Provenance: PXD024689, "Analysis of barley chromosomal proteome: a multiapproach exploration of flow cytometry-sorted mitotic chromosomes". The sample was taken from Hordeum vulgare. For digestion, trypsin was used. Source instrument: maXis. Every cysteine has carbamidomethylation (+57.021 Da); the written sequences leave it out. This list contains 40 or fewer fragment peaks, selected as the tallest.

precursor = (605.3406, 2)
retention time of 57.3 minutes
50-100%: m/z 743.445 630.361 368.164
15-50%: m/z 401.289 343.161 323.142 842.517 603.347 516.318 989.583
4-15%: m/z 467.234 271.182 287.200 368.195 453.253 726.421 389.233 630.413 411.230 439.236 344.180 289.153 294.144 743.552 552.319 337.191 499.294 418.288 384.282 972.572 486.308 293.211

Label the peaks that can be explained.
- int. LND, 343.161
- b3, 368.164
- y3, 401.289
- a4, 439.236
- b4, 467.234
- y4-NH3, 499.294
- y4, 516.318
- y5, 630.361
- y6-NH3, 726.421
- y6, 743.445
- y7, 842.517
- y8, 989.583

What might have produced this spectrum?
GYFVLNDILR (0.99)

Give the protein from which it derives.
Uncharacterized protein (LOC123426482, A0A8I6WL52), residues 134 to 143.